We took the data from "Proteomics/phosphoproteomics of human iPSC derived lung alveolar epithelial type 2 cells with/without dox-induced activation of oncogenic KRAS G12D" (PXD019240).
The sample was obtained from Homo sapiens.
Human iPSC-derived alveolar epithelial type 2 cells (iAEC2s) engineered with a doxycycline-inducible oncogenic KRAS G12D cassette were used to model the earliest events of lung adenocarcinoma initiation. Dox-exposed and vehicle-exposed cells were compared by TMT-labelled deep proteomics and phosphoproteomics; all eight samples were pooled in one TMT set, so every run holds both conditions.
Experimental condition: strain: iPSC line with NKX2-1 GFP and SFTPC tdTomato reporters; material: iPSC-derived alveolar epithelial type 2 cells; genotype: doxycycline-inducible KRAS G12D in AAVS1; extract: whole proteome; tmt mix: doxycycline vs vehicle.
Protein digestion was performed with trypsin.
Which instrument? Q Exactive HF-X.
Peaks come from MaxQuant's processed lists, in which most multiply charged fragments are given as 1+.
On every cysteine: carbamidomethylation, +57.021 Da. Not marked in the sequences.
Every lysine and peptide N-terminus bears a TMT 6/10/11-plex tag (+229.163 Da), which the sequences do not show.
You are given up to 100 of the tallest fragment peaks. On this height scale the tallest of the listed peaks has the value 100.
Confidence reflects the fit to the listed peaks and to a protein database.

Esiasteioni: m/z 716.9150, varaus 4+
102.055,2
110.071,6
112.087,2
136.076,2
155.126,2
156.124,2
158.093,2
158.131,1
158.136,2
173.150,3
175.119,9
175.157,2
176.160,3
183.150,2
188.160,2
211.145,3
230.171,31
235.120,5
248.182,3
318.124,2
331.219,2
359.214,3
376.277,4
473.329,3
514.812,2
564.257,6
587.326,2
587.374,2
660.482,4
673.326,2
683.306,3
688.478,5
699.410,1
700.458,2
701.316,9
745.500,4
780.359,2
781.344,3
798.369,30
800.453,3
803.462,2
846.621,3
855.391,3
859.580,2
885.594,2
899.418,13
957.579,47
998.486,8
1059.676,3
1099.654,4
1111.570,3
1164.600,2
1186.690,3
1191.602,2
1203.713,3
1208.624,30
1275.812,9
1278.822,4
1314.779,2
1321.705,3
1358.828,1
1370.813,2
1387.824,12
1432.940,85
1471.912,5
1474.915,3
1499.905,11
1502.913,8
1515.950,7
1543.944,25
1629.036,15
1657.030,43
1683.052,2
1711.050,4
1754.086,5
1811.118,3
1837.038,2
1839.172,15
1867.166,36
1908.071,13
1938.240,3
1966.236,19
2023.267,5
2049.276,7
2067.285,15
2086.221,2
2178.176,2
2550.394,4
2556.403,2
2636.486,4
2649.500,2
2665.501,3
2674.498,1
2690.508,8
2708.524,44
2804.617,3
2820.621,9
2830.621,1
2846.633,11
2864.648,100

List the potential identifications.
TKGPDAASKLPLVTPHTQCR
Estimated probability: 99%
Close rivals: none

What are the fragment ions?
175.119 y1
564.257 y4
701.316 y5
798.369 y6
899.418 y7
998.486 y8
1111.570 y9
1208.624 y10
1321.705 y11
1837.038 y14
1908.071 y15
331.219 b1
688.478 b2
745.500 b3
957.579 b5
514.812 b6²⁺
1099.654 b7
1186.690 b8
1543.944 b9
1657.030 b10
1754.086 b11
1867.166 b12
1966.236 b13
2067.285 b14
158.093 y1-NH3
318.124 y2-NH3
683.306 y5-H2O
780.359 y6-H2O
781.344 y6-NH3
1191.602 y10-NH3
2049.276 b14-H2O
660.482 a2
1515.950 a9
1629.036 a10
1839.172 a12
1938.240 a13
2864.648 precursor
183.150 int. LP-CO
211.145 int. LP
235.120 int. PH
587.374 int. AASK
110.071 H immonium
112.087 R-NH3 immonium
230.171 cleaved tag

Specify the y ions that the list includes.
y1, y4, y5, y6, y7, y8, y9, y10, y11, y14 and y15.

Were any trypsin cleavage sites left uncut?
The number of missed sites is 2: after K2 and K9.

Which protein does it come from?
26S proteasome regulatory subunit 4 (PSMC1, P62191), residues 40 to 59.